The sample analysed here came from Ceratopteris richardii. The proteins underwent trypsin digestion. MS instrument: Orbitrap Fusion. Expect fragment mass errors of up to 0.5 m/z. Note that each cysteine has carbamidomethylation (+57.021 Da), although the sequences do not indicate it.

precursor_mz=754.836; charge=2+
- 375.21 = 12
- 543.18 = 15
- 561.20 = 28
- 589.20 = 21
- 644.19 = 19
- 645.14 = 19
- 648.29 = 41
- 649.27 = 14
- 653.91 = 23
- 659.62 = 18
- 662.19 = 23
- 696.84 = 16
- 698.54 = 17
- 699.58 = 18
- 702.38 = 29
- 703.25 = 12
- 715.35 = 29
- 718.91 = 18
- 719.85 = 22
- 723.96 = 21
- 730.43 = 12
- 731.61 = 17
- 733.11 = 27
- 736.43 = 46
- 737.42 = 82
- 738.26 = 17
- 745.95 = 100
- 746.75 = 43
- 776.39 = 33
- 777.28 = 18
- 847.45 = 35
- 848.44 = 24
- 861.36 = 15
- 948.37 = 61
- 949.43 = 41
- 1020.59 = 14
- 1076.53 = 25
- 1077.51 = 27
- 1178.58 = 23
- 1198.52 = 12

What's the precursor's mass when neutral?
Computed: 1507.657 Da. Method: (m/z − 1.00728) × 2.

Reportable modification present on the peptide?
The answer is no.

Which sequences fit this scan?
AMETGATAQSDAEAR
Reliability: 0.99

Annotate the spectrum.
[(375.21, "y(3)"), (648.29, "y(6)"), (776.39, "y(7)"), (847.45, "y(8)"), (948.37, "y(9)"), (1076.53, "y(11)"), (589.20, "y(12) 2+"), (653.91, "y(13) 2+"), (662.19, "b(7)"), (861.36, "b(9)"), (644.19, "b(7)-H2O"), (715.35, "b(8)-H2O"), (543.18, "b(6)-H2O or y(5)-H2O"), (561.20, "b(6) or y(5)"), (745.95, "precursor-H2O 2+"), (649.27, "y(6) isotope"), (777.28, "y(7) isotope"), (848.44, "y(8) isotope"), (949.43, "y(9) isotope")]

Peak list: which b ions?
b7 and b9.

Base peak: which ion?
m/z 745.95 is labelled precursor-H2O 2+, which refers to the whole peptide after loss of water.

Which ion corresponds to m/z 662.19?
The signal at m/z 662.19 is annotated b(7): the first 7 residues (AMETGAT), charge 1+.

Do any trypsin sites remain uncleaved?
There are none.